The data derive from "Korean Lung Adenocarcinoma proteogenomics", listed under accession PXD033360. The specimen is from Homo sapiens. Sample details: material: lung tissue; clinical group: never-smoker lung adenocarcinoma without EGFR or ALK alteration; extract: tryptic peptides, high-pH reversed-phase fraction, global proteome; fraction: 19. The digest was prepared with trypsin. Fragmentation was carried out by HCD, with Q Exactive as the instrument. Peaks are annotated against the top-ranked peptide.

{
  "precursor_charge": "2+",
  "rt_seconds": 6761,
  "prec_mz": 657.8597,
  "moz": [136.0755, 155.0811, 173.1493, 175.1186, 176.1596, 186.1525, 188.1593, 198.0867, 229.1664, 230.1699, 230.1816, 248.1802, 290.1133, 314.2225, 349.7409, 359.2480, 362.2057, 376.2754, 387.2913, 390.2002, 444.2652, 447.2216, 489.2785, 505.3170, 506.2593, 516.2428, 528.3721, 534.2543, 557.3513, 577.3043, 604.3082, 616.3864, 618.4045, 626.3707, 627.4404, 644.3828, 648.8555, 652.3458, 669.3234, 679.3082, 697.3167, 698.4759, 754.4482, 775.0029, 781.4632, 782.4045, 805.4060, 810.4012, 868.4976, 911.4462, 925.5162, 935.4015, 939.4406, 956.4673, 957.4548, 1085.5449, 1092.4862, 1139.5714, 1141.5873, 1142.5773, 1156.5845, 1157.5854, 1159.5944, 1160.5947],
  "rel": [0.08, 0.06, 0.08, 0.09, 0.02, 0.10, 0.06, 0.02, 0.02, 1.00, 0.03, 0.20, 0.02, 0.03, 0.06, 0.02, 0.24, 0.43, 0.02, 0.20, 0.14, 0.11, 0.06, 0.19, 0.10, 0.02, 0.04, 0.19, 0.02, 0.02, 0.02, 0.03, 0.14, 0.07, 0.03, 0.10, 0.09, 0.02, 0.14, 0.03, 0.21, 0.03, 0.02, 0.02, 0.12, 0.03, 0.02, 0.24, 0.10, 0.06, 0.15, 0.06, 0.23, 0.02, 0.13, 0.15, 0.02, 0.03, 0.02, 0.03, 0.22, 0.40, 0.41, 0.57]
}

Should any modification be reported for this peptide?
Yes, it bears a TMT 6/10/11-plex tag on the N-terminus, carbamidomethylation on C1 and a TMT 6/10/11-plex tag on K7.

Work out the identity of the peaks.
376.2754 = y1 | 505.3170 = y2 | 618.4045 = y3 | 781.4632 = y4 | 868.4976 = y5 | 925.5162 = y6 | 390.2002 = b1 | 447.2216 = b2 | 534.2543 = b3 | 697.3167 = b4 | 810.4012 = b5 | 939.4406 = b6 | 359.2480 = y1-NH3 | 516.2428 = b3-H2O | 679.3082 = b4-H2O | 362.2057 = a1 | 506.2593 = a3 | 669.3234 = a4 | 782.4045 = a5 | 911.4462 = a6 | 648.8555 = precursor-H2O 2+ | 136.0755 = imm Y | 230.1699 = intact tag

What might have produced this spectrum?
[+229.1629]-C[+57.0215]GSYLEK[+229.1629] [high]

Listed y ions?
y1, y2, y3, y4, y5 and y6.

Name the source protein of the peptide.
Dysferlin (DYSF, O75923), residues 1491 to 1497.

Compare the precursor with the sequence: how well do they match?
Using the theoretical m/z of 657.8600, one obtains an error of -0.5 ppm.

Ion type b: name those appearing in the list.
b1, b2, b3, b4, b5 and b6.